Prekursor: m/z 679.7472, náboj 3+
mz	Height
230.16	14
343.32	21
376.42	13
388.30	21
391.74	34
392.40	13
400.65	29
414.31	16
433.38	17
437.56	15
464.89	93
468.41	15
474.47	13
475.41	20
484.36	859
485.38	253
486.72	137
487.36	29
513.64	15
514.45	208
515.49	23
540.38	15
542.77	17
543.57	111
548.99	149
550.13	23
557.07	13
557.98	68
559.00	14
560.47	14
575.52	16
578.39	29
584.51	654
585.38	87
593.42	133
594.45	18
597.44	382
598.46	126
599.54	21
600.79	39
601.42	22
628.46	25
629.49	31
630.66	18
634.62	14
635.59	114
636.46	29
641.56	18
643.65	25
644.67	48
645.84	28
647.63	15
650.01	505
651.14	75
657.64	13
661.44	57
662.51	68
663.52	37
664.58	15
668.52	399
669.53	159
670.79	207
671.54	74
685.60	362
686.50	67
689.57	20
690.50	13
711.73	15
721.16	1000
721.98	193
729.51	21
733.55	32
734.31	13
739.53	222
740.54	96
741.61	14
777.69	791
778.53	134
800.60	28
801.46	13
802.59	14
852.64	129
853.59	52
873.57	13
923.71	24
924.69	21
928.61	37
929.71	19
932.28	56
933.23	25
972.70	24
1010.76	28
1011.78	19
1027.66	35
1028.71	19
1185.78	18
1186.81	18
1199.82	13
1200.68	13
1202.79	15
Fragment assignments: 721.16 b13(2+), 484.36 y4, 777.69 b14(2+), 584.51 b10-H2O(2+), 650.01 b11(2+), 668.52 y6, 597.44 y5, 685.60 b12(2+), 485.38 y4 M+1, 739.53 y7, 514.45 b8(2+), 669.53 y6 M+1, 548.99 b9-H2O(2+), 593.42 b10(2+), 852.64 y8, 598.46 y5 M+1, 740.54 y7 M+1, 464.89 b7(2+), 557.98 b9(2+), 932.28 b17(2+), 853.59 y8 M+1, 928.61 b7, 1027.66 b8, 1010.76 y10, 800.60 b6, 628.46 b4, 923.71 y9, 729.51 b5, 1011.78 y10 M+1, 929.71 b7 M+1, 1028.71 b8 M+1, 801.46 b6 M+1
Top candidate: [TMT6plex]-TPTVTAQVSAIAALPLVR
ID confidence: almost certain
Alternatives: none
PTMs: a TMT 6/10/11-plex tag on the N-terminus | Elemental formula: C89[13C]4H162N23[15N]O26 | Intensity explained: 74% | Bond coverage: 12 of 17 | Species: Synechococcus elongatus | Residues whose order the peaks leave open: T1-V4, P15-V17

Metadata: The material is from Synechococcus elongatus PCC 7942 = FACHB-805. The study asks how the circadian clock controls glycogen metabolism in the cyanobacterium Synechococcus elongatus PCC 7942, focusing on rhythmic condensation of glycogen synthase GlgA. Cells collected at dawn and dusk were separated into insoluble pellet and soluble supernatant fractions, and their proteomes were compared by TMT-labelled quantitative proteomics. Conditions of this sample: strain: PCC 7942; time: dusk; extract: insoluble pellet fraction. Proteins were subjected to digestion with trypsin. Acquired on Orbitrap Fusion Lumos with CID. Fragment masses are of low resolution, good to about 0.5 m/z.